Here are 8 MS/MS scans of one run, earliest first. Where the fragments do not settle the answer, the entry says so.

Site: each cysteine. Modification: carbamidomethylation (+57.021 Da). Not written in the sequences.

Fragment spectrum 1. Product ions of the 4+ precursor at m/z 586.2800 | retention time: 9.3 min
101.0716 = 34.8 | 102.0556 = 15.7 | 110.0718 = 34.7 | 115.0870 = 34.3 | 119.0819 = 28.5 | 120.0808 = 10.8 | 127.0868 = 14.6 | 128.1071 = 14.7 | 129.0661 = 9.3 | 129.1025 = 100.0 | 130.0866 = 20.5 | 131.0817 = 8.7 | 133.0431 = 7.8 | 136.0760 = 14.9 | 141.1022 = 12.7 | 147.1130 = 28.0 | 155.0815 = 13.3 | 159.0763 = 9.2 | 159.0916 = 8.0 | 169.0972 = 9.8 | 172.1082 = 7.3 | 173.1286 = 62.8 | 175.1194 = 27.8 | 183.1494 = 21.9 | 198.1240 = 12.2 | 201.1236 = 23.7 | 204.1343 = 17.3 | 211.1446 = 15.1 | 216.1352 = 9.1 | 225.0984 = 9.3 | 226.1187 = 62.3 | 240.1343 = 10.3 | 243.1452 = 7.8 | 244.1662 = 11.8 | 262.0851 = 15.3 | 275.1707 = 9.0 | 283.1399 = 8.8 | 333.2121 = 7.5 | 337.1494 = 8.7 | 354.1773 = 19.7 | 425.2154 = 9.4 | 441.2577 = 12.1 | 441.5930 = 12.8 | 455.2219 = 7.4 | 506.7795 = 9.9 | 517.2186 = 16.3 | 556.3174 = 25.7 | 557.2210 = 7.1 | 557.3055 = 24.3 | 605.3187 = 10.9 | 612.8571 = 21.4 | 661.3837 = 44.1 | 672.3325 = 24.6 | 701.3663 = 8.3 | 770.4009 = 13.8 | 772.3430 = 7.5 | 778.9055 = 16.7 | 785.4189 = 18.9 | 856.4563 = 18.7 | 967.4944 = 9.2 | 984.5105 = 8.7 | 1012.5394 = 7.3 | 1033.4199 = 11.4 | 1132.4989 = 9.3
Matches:
* TCSKPSENEVPQQAIDSHSVK as its M+1 isotope	moderate
* TCSKPSENEVPQ(+0.98)QAIDSHSVK	very weak
Measured neutral mass: 2341.091 Da (M+1 peak)
Explained peaks (best match): y1-H2O 129.1025, immonium Q 101.0716, immonium H 110.0718, y1 147.1130, y6 672.3325, y5 557.3055, y1-NH3 130.0866, int. PQQ 354.1773, y7 785.4189, y8 856.4563, b9 2+ 517.2186, immonium E 102.0556, b2 262.0851, b9 1033.4199, y11 2+ 605.3187, int. PQQA 425.2154, b10 1132.4989, y9-NH3 967.4944, y9 984.5105, immonium C(cam) 133.0431, y3 333.2121, b7-H2O 772.3430, int. PSENE 557.2210

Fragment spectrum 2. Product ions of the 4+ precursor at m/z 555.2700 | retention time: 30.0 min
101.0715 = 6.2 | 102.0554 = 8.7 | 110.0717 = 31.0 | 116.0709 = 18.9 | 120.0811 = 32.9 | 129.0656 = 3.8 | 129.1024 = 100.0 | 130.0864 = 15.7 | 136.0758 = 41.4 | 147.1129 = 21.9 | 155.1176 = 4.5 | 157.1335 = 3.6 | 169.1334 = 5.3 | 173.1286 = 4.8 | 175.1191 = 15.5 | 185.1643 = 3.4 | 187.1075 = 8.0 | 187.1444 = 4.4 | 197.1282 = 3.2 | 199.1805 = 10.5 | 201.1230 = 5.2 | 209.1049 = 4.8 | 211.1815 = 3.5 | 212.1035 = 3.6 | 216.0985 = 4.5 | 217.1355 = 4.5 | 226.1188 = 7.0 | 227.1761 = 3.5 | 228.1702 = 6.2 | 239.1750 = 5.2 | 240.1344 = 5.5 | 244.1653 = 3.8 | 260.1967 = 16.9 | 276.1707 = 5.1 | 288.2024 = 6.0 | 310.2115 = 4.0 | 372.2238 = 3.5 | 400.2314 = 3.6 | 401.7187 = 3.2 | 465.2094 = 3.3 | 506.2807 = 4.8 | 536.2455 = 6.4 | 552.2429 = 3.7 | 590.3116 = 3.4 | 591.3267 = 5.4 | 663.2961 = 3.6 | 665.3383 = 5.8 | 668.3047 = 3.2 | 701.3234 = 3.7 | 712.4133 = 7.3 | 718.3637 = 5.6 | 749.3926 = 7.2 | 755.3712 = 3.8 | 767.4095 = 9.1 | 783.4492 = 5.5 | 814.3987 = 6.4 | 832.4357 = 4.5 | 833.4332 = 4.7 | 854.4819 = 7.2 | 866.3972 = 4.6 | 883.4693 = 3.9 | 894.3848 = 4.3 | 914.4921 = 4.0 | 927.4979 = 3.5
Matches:
* EGADKAFNSYAHLSHSQDIK	strong
Mods: none
Matched intensity: 51%
Cleavages seen: 5 of 19
Measured neutral mass: 2217.051 Da
Order not fixed by the main ion series: E1-H12, S14-H15, S16-D18
Explained peaks: y1-H2O 129.1024, immonium Y 136.0758, immonium F 120.0811, immonium H 110.0717, y1 147.1129, y2 260.1967, y1-NH3 130.0864, a1 102.0554, y7 814.3987, immonium Q 101.0715, b7-H2O 701.3234, y8 927.4979, y5 590.3116

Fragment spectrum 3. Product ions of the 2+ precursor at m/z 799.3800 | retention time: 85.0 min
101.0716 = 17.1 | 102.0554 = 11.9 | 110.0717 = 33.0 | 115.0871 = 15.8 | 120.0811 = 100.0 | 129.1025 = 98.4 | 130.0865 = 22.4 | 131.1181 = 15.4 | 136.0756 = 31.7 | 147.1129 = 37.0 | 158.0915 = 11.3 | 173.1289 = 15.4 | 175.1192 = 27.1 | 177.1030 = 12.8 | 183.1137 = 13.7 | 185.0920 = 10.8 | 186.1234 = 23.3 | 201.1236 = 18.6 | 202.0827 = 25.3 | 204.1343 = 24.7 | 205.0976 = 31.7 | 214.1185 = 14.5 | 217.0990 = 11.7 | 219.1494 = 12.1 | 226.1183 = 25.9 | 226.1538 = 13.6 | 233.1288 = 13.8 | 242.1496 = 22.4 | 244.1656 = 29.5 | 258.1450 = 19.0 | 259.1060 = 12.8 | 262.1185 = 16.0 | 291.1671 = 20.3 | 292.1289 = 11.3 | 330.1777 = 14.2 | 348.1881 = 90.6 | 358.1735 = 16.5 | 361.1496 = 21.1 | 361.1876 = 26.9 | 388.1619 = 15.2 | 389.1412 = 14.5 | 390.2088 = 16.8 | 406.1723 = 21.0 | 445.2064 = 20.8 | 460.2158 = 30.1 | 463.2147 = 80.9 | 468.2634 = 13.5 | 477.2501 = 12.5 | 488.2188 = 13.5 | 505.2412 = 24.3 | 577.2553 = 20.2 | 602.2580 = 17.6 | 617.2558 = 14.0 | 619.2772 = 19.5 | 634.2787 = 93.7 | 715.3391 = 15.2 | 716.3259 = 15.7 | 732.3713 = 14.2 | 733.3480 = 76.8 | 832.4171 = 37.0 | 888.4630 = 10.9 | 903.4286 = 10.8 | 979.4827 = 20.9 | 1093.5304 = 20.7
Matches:
* FGSNVNFVVGNN(+0.98)GSGK	strong
Mods: deamidation on N12
Matched intensity: 68%
Cleavages seen: 14 of 15
Measured neutral mass: 1596.745 Da
Order not fixed by the main ion series: F1-G2
Explained peaks: immonium F 120.0811, y1-H2O 129.1025, y7 634.2787, y4 348.1881, y5 463.2147, y8 733.3480, y1 147.1129, y9 832.4171, b2 205.0976, int. VNF 361.1876, int. SN 202.0827, y2 204.1343, b5 505.2412, y2-H2O 186.1234, y1-NH3 130.0865, b4 406.1723, y10 979.4827, y5-H2O 445.2064, y11 1093.5304, y3 291.1671, y6 577.2553, b6-NH3 602.2580, y8-H2O 2+ 358.1735, int. NF 262.1185, y8-NH3 716.3259, y8-H2O 715.3391, b4-H2O 388.1619, b4-NH3 389.1412, int. NV 214.1185, y4-H2O 330.1777, y7-NH3 617.2558, b5-NH3 488.2188, a2 177.1030, int. GSN 259.1060, b3 292.1289

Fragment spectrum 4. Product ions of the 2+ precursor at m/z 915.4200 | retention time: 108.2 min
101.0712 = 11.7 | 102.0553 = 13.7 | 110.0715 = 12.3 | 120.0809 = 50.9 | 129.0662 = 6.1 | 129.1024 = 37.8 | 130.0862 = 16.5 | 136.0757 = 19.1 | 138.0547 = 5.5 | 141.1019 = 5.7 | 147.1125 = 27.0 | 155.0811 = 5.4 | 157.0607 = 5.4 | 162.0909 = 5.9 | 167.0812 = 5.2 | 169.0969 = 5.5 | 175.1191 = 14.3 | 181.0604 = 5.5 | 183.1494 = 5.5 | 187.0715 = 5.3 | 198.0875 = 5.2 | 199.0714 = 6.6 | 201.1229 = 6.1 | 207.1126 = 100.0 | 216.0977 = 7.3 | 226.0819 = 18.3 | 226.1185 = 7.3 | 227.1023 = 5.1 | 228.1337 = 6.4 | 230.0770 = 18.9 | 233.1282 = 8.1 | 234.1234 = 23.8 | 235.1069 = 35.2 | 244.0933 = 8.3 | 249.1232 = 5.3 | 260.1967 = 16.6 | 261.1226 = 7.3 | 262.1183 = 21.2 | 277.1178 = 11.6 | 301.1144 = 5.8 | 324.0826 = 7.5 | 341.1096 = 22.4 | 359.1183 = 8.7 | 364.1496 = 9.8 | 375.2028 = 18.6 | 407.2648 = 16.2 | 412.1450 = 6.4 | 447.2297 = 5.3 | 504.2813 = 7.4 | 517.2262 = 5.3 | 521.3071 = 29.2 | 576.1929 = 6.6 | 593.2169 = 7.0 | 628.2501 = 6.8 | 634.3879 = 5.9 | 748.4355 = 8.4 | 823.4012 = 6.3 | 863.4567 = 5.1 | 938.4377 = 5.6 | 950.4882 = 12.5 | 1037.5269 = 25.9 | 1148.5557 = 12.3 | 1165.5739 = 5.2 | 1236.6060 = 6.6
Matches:
* SFENDAQSSDNINFLK as its M+1 isotope	strong
Mods: none
Matched intensity: 78%
Cleavages seen: 13 of 15
Measured neutral mass: 1828.825 Da (M+1 peak)
Order not fixed by the main ion series: S1-F2, N4-D5
Explained peaks: a2 207.1126, immonium F 120.0809, y1-H2O 129.1024, b2 235.1069, y4 521.3071, y1 147.1125, y9 1037.5269, int. NF-CO 234.1234, int. END-H2O 341.1096, int. NF 262.1183, int. ND 230.0770, int. INF 375.2028, int. EN-H2O 226.0819, y2 260.1967, y1-NH3 130.0862, y3 407.2648, immonium E 102.0553, y8 950.4882, y10-NH3 1148.5557, immonium Q 101.0712, int. FE 277.1178, b3 364.1496, int. END 359.1183, y6 748.4355, int. EN 244.0933, y4-NH3 504.2813, int. QS 216.0977, b5 593.2169, y11 1236.6060, b5-NH3 576.1929, int. NI 228.1337, y5 634.3879, int. NDA 301.1144, int. DA 187.0715, int. FE-CO 249.1232, int. QS-H2O 198.0875, y10 1165.5739, y7 863.4567

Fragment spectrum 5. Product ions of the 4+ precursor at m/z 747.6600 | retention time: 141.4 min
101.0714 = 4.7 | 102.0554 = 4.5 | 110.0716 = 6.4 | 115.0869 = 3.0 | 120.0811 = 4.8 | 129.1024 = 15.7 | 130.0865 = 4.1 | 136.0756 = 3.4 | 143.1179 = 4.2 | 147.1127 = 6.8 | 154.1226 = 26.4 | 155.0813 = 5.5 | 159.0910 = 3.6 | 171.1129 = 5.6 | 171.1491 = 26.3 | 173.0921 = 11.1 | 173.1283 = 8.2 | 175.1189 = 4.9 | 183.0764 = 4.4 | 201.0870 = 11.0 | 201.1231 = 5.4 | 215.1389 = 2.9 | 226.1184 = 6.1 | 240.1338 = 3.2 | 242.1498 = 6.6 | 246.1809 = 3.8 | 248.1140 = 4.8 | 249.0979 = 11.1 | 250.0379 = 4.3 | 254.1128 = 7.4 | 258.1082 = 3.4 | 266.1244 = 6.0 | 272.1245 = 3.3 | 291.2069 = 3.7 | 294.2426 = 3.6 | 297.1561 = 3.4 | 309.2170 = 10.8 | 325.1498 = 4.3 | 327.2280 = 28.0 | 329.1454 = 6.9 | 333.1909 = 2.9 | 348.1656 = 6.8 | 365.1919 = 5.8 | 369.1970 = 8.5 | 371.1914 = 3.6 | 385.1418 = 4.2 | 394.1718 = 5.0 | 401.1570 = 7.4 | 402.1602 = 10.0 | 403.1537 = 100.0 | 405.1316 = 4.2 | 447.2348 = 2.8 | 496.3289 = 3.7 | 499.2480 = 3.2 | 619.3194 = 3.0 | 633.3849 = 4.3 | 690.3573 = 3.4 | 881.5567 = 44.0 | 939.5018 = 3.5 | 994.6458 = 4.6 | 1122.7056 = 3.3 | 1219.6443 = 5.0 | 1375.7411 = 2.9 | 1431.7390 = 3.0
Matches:
* EAAASLSLTLQKEGVIGVTEEQVHHIVK as its M+1 isotope	strong
Mods: none
Matched intensity: 19%
Cleavages seen: 8 of 27
Measured neutral mass: 2986.611 Da (M+1 peak)
Order not fixed by the main ion series: E1-A2, A4-I16, G17-V18, T19-V23, H25-I26
Explained peaks: y1-H2O 129.1024, a2 173.0921, b2 201.0870, b3-H2O 254.1128, y1 147.1127, immonium H 110.0716, y10 1219.6443, immonium Q 101.0714, a1 102.0554, b2-H2O 183.0764, y5 633.3849, b4-H2O 325.1498, y1-NH3 130.0865, y2 246.1809, y4 496.3289, b3 272.1245, y12 1375.7411

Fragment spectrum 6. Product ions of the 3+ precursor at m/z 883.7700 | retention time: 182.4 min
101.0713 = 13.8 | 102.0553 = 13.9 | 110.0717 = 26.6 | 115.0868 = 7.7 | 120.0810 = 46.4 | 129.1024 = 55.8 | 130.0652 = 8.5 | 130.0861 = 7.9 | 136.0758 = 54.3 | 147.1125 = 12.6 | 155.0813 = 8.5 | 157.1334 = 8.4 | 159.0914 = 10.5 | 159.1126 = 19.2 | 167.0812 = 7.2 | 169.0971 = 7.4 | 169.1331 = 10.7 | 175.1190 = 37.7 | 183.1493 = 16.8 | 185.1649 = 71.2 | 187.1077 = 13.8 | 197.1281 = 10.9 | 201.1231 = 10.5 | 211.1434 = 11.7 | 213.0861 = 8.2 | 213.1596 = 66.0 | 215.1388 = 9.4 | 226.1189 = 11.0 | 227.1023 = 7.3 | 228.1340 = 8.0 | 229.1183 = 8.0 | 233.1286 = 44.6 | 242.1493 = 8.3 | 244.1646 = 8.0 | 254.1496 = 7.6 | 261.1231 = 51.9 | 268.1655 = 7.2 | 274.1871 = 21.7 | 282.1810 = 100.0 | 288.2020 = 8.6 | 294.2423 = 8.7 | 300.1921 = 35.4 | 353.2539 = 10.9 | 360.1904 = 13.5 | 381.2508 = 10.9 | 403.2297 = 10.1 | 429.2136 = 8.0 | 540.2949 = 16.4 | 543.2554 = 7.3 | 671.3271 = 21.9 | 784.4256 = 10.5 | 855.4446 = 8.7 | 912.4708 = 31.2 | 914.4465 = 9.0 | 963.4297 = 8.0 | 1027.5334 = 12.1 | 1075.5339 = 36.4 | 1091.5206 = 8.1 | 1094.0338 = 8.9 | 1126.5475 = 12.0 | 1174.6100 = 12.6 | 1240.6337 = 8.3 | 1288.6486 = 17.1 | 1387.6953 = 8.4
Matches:
* LVSVPYVGGNM(+15.99)EVNVYGAIMHEVR	strong
Mods: oxidation on M11
Matched intensity: 66%
Cleavages seen: 12 of 23
Measured neutral mass: 2648.288 Da
Order not fixed by the main ion series: L1-V2, V4-V13, A18-I19
Explained peaks: b3-H2O 282.1810, a2 185.1649, b2 213.1596, immonium Y 136.0758, int. PY 261.1231, int. PY-CO 233.1286, y1 175.1190, y9 1075.5339, b3 300.1921, y8 912.4708, immonium H 110.0717, y5 671.3271, y2 274.1871, int. VS-CO 159.1126, y11 1288.6486, y4 540.2949, immonium E 102.0553, int. VS 187.1077, int. VPY 360.1904, y10 1174.6100, int. VP 197.1281, b4-H2O 381.2508, int. VP-CO 169.1331, int. EV-CO 201.1231, y3 403.2297, y7 855.4446, int. GAI 242.1493, int. EV 229.1183, int. VS-H2O 169.0971

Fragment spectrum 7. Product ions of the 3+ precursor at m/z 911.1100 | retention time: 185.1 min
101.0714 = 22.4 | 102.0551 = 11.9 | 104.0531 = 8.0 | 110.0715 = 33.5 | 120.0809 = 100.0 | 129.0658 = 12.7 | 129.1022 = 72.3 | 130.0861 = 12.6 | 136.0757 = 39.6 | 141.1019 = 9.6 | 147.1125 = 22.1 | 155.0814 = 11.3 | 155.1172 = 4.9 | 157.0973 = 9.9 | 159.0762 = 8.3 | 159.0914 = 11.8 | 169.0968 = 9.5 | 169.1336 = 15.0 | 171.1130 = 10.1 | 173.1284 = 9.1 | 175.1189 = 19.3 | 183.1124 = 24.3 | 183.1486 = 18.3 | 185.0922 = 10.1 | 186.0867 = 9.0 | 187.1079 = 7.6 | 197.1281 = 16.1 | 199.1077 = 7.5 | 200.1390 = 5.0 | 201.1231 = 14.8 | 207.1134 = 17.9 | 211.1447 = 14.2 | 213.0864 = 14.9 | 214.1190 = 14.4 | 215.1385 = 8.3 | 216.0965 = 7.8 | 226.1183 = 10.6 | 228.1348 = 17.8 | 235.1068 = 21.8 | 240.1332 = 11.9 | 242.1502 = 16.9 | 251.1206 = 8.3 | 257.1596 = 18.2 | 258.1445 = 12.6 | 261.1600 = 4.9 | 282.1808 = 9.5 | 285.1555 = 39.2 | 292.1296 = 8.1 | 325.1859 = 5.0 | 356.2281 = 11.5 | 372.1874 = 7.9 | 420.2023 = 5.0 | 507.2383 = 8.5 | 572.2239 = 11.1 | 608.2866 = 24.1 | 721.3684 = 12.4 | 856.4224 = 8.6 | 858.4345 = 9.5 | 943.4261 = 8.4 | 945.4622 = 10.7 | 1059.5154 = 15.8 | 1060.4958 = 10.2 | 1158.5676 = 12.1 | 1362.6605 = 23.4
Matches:
* GAVGVSFMFN(+0.98)GTSLGFVNSHLTSGSEK	weak
* GAVGVSFMFNGTSLGFVNSHLTSGSEK as its M+1 isotope	weak
Measured neutral mass: 2730.308 Da
Explained peaks (best match): immonium F 120.0809, y1-H2O 129.1022, b4 285.1555, immonium H 110.0715, int. SL-H2O 183.1124, y6 608.2866, y13 1362.6605, a2 101.0714, y1 147.1125, int. SF 235.1068, a4 257.1596, int. SF-CO 207.1134, b3 228.1348, int. LT-H2O 197.1281, y10 1059.5154, int. SL 201.1231, int. VN 214.1190, b2 129.0658, y1-NH3 130.0861, y2-H2O 258.1445, y7 721.3684, y11 1158.5676, immonium E 102.0551, y9 945.4622, int. AV 171.1130, int. VG 157.0973, y8 858.4345, int. VS-H2O 169.0968, int. SL-CO 173.1284, y5 507.2383, int. LT 215.1385, int. GT 159.0762, immonium M 104.0531, int. VS 187.1079, a3 200.1390, y4 420.2023

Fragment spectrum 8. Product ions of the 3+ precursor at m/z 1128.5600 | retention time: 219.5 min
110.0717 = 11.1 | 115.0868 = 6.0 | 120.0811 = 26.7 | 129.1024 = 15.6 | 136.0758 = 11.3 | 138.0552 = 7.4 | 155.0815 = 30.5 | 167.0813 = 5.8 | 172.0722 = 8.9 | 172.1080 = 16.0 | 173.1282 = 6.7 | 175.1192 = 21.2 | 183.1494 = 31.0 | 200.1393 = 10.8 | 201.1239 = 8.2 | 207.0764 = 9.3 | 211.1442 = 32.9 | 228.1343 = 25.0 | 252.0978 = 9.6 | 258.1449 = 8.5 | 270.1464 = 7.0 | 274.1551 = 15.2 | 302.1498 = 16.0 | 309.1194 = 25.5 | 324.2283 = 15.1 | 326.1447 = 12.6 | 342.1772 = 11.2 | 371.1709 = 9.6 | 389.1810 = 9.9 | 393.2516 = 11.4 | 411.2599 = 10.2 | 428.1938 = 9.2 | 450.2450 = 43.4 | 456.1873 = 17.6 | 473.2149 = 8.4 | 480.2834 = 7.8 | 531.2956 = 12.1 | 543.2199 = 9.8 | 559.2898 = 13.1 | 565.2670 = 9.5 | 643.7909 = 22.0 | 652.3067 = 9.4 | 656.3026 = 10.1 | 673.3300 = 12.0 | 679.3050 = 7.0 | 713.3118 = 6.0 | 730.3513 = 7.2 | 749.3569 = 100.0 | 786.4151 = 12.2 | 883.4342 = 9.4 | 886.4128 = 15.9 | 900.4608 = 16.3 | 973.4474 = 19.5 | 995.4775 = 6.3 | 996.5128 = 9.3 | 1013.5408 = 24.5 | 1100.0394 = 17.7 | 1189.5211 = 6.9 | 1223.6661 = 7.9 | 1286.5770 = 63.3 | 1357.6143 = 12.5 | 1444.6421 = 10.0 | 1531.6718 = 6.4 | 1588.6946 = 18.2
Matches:
* GNPGFSGLNLNIPILSSLGSSAPSESHPSDFQR as its M+1 isotope	moderate
* GNPGFSGLNLN(+0.98)IPILSSLGSSAPSESHPSDFQR	very weak
* GNPGFSGLN(+0.98)LNIPILSSLGSSAPSESHPSDFQR	very weak
Measured neutral mass: 3382.658 Da (M+1 peak)
Explained peaks (best match): y6 749.3569, y11 1286.5770, y3 450.2450, int. IP 211.1442, int. IP-CO 183.1494, int. PG 155.0815, immonium F 120.0811, b4-NH3 309.1194, int. LN 228.1343, y11 2+ 643.7909, y1 175.1192, y8 973.4474, y15 1588.6946, y21 2+ 1100.0394, b5-NH3 456.1873, int. PGF 302.1498, y7 886.4128, int. IPI 324.2283, int. PGFSGL 559.2898, b4 326.1447, y12 1357.6143, int. NLN 342.1772, immonium H 110.0717, int. LN-CO 200.1393, int. PILS 411.2599, y13 1444.6421, int. PGFS 389.1810, b6-NH3 543.2199, b3-NH3 252.0978, y4 565.2670, y5 652.3067, b2 172.0722, int. SGL 258.1449, b5 473.2149, int. LS 201.1239, b8 730.3513, y12 2+ 679.3050, y10 1189.5211, int. LS-CO 173.1282, y14 1531.6718

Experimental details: Taxonomy: Homo sapiens. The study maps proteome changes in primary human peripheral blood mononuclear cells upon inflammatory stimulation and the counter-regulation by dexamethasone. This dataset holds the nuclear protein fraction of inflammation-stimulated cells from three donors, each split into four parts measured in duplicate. Sample conditions: material: peripheral blood mononuclear cells; treatment: inflammatory stimulation; extract: nuclear proteins; method: Q Exactive LC-MS/MS. The proteins underwent trypsin digestion. Fragmentation by HCD.